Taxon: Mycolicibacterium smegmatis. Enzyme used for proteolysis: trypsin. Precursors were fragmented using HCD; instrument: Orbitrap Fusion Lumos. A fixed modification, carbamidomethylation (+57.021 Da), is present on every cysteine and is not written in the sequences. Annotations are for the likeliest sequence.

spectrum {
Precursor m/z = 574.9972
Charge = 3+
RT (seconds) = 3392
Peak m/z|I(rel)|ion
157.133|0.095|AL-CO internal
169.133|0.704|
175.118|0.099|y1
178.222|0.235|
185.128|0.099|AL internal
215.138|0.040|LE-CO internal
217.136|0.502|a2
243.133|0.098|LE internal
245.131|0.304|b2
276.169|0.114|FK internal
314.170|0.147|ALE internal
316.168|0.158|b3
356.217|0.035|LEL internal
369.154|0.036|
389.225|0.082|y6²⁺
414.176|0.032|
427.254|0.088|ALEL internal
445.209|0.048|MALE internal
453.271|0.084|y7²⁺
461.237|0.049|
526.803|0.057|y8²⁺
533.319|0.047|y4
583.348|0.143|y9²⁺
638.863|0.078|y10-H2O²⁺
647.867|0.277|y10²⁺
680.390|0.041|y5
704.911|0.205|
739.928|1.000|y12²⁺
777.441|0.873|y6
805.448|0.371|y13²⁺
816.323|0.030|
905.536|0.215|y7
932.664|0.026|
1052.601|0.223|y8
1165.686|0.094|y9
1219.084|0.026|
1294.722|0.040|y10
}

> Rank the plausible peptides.
LMALELFKPFVMKR
How sure: 99%

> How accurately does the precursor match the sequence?
The calculated m/z is 574.9981, so the error is -1.6 ppm.